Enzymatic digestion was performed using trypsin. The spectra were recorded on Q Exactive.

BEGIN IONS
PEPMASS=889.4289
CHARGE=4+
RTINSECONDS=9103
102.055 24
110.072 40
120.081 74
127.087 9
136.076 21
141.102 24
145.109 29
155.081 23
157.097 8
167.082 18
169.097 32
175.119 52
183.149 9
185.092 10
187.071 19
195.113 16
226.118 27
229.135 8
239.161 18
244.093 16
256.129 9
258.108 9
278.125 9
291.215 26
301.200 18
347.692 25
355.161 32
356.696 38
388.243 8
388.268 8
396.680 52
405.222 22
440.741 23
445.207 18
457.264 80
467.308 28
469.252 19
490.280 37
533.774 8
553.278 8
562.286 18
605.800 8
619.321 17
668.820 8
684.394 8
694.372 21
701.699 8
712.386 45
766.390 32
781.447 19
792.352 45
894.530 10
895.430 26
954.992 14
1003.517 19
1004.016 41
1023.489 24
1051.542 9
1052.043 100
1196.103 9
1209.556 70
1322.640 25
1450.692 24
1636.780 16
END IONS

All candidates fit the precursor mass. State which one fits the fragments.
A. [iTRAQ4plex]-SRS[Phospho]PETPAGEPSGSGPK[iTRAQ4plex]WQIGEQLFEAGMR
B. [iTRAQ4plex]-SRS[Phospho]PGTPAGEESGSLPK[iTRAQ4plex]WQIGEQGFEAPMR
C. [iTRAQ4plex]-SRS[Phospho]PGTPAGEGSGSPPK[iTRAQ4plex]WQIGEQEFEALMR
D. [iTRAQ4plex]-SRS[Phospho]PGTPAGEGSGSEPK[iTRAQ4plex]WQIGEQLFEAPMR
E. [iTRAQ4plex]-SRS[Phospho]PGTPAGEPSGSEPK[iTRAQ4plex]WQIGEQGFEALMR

C
Matched fragment ions of the b and y series: 3 for A, 5 for B, 18 for C, 7 for D and 8 for E.

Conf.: 90%
Alternatives: [iTRAQ4plex]-S[Phospho]RSPGTPAGEGSGSPPK[iTRAQ4plex]WQIGEQEFEALMR [5%]
Assignments for the leading candidate: 102.055 = Imm-E, 120.081 = Imm-F, 127.087 = internal PG-CO, 141.102 = internal PA-CO, 145.109 = tag ion, 155.081 = internal PG, 157.097 = internal SP-CO, 167.082 = internal SP-H2O, 169.097 = internal PA, 175.119 = y1, 185.092 = internal SP, 187.071 = internal GE, 195.113 = internal PP, 226.118 = internal PAG, 229.135 = b3-H3PO4^2+, 244.093 = internal GEG, 256.129 = internal PGT, 258.108 = internal EQ, 278.125 = b3^2+, 355.161 = b5^2+, 356.696 = b6-H3PO4^2+, 388.243 = b2, 396.680 = b6-H2O^2+, 405.222 = b7-H3PO4^2+, 440.741 = b8-H3PO4^2+, 445.207 = b7-H2O^2+, 457.264 = b3-H3PO4, 467.308 = internal PPK[iTRAQ4plex], 469.252 = b9-H3PO4^2+, 490.280 = y4, 533.774 = b10-H3PO4^2+, 562.286 = b11-H3PO4^2+, 605.800 = b12-H3PO4^2+, 619.321 = y5, 684.394 = internal PK[iTRAQ4plex]WQ, 701.699 = y16^3+, 712.386 = b6-H3PO4, 766.390 = y6, 781.447 = internal PPK[iTRAQ4plex]WQ, 792.352 = b6-H2O, 894.530 = internal PPK[iTRAQ4plex]WQI, 895.430 = y7, 954.992 = y14^2+, 1003.517 = y15^2+, 1004.016 = b18-H3PO4^2+, 1023.489 = y8, 1052.043 = y16^2+, 1196.103 = y20^2+, 1209.556 = y10, 1322.640 = y11, 1450.692 = y12, 1636.780 = y13